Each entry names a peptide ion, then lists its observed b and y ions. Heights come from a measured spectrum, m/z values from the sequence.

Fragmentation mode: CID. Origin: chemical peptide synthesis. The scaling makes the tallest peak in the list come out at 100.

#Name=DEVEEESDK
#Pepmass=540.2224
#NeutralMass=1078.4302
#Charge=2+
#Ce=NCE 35
        mz        int annotation
   245.077         57         b2
   262.140          2         y2
   344.145         18         b3
   349.172          6         y3
   368.653          2       y6++
   418.188          9       y7++
   473.188         17         b4
   478.214         13         y4
   482.709          7       y8++
   602.230          7         b5
   607.257         21         y5
   731.273          6         b6
   736.300         83         y6
   818.305          2         b7
   835.368        100         y7
   933.332          7         b8

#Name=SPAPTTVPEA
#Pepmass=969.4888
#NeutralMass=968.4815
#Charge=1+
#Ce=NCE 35
        mz        int annotation
   316.150          3         y3
   353.182          1         b4
   415.219          1         y4
   454.230          4         b5
   555.277          3         b6
   654.346        100         b7
   714.367         14         y7
   751.398          1         b8
   785.404          5         y8
   880.441          5         b9

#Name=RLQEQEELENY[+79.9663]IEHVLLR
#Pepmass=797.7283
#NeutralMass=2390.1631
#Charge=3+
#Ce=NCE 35
        mz        int annotation
   270.192          4         b2
   288.203         14         y2
   319.211         16       y5++
   383.732          6       y6++
   392.701          2       b6++
   398.251         13         b3
   401.287         48         y3
   440.274         11       y7++
   457.222          6       b7++
   500.355         43         y4
   513.764          8       b8++
   527.294         19         b4
   561.789         21       y8++
   578.286          5       b9++
   618.810         83       y9++
   635.307          7      b10++
   637.414         77         y5
   655.352         22         b5
   683.332         13      y10++
   739.874         26      y11++
   756.822         89      b11++
   766.457        100         y6
   784.395         35         b6
   804.395          2      y12++
   813.364          2      b12++
   868.916          6      y13++
   877.885          3      b13++
   879.541         64         y7
   913.437         83         b7
   932.946         15      y14++
   946.415         65      b14++
   995.949         63      b15++
   997.467         17      y15++
  1026.521         62         b8
  1052.491         62      b16++
  1061.496          2      y16++
  1109.033         49      b17++
  1118.038          8      y17++
  1122.571         23         y8
  1155.564         64         b9
  1236.614         28         y9
  1269.607         14        b10
  1365.656          3        y10
  1478.740          2        y11
  1512.637         11        b11
  1625.721          6        b12
  1736.825          1        y13
  1754.763         10        b13

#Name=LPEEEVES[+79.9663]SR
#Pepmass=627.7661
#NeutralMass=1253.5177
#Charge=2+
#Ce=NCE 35
        mz        int annotation
   211.144          5         b2
   262.151         23         y2
   340.187          8         b3
   429.149         12         y3
   458.176          1       y7++
   469.229         13         b4
   522.698        100       y8++
   558.192          7         y4
   571.224         91       y9++
   598.272         94         b5
   657.260         12         y5
   697.340         15         b6
   786.303          7         y6
   826.383          9         b7
   915.346          6         y7
  1044.388          7         y8
  1141.441          3         y9

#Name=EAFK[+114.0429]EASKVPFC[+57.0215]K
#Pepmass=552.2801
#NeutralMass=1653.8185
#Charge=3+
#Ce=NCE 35
        mz        int annotation
   201.087          5         b2
   227.610          4       y3++
   276.136         47       y4++
   307.143         91         y2
   325.670         16       y5++
   348.155          2         b3
   389.718         14       y6++
   433.234         19       y7++
   439.206          4       b7++
   454.212         35         y3
   468.752         52       y8++
   503.254         18       b8++
   533.273        100       y9++
   551.265         30         y4
   552.788         18       b9++
   590.293          3         b4
   601.314          3      b10++
   650.333         24         y5
   654.342         30      y10++
   674.848          1      b11++
   719.336          3         b5
   727.877         33      y11++
   754.864          7      b12++
   778.428          2         y6
   790.373          4         b6
   865.460          2         y7
   877.405          1         b7
  1005.500          2         b8
  1104.568          1         b9

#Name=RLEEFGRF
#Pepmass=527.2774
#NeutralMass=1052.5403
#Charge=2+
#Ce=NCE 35
        mz        int annotation
   166.086         23         y1
   270.192         15         b2
   379.209         46         y3
   399.235         54         b3
   444.738        100       b7++
   449.227          8       y7++
   655.320         38         y5
   675.346         31         b5
   732.367         31         b6
   784.362         15         y6
   888.469         15         b7
   897.446         23         y7

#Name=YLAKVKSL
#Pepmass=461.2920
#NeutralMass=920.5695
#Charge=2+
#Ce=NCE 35
        mz        int annotation
   219.134         13         y2
   277.155         27         b2
   323.218          9       y6++
   347.229          5         y3
   348.192          9         b3
   352.229          3       b6++
   379.760         11       y7++
   395.745         30       b7++
   446.297         20         y4
   476.287          3         b4
   574.392         11         y5
   575.355         14         b5
   645.429        100         y6
   703.450         21         b6
   758.513          7         y7
   790.482          6         b7

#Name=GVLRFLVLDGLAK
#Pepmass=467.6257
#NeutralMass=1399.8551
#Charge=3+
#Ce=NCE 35
        mz        int annotation
   147.113          2         y1
   218.150          3         y2
   287.179          4       b5++
   308.687         16       y6++
   331.234          1         y3
   343.721         43       b6++
   358.221         42       y7++
   388.255         14         y4
   393.255         81       b7++
   414.763         26       y8++
   426.282          8         b4
   449.797        100       b8++
   488.297          3       y9++
   503.282         41         y5
   507.311         17       b9++
   535.821          5      b10++
   566.348          2      y10++
   573.351         36         b5
   592.364         16      b11++
   616.366         83         y6
   622.890          4      y11++
   627.882         12      b12++
   672.424          7      y12++
   686.435         50         b6
   715.435         32         y7
   785.503         19         b7
   828.519          4         y8

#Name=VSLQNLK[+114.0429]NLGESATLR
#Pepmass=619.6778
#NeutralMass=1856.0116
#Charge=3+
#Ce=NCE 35
        mz        int annotation
   187.108          3         b2
   288.203          4         y2
   300.192          2         b3
   389.251         16         y3
   423.738          3       y8++
   428.250         11         b4
   449.261          2       b7++
   460.288         20         y4
   480.759         15       y9++
   506.283         10       b8++
   542.293         14         b5
   547.320         41         y5
   562.825         31       b9++
   591.336         15      b10++
   601.828         52      y10++
   655.377         27         b6
   658.370         16      y11++
   676.362         25         y6
   699.373          6      b12++
   715.392         28      y12++
   733.384        100         y7
   734.891         11      b13++
   779.421         28      y13++
   785.415          3      b14++
   835.963         38      y14++
   841.957          3      b15++
   846.468         11         y8
   879.479         23      y15++
   897.515         11         b7
   960.511         11         y9
  1011.558          4         b8

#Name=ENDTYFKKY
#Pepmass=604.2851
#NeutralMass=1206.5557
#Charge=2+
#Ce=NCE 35
        mz        int annotation
   182.081         14         y1
   244.093          2         b2
   293.173         11       y4++
   310.176         40         y2
   359.120         14         b3
   374.705          2       y5++
   425.229         73       y6++
   438.271         25         y3
   449.701         14       b7++
   460.167         10         b4
   482.742         22       y7++
   513.748        100       b8++
   539.764         83       y8++
   585.340         47         y4
   623.231          7         b5
   748.403         32         y5
   770.299         11         b6
   849.451         55         y6
   898.394         16         b7
   964.477         20         y7
  1026.489         24         b8
  1078.520          7         y8

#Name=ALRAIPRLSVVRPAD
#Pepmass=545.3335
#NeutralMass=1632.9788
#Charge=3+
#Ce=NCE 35
        mz        int annotation
   185.128          2         b2
   302.135          9         y3
   311.705          1       b6++
   341.230          6         b3
   389.756         24       b7++
   412.267          4         b4
   446.298          3       b8++
   458.236          6         y4
   489.814          6       b9++
   506.799        100       y9++
   525.351         55         b5
   539.348         24      b10++
   555.325         18      y10++
   557.304         17         y5
   588.882         21      b11++
   611.867          9      y11++
   647.385         69      y12++
   656.373         12         y6
   666.933         12      b12++
   715.459          3      b13++
   725.436          3      y13++
   743.405         30         y7
   856.489         22         y8

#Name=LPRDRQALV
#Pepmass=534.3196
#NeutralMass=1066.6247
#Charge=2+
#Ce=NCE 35
        mz        int annotation
   231.170          8         y2
   319.690          8       b5++
   367.245          8         b3
   383.720         16       b6++
   419.238         20       b7++
   429.251         28       y7++
   430.266          4         y4
   475.780         60       b8++
   477.778         32       y8++
   482.272        100         b4
   586.367         92         y5
   638.373         16         b5
   701.394         24         y6
   837.469          4         b7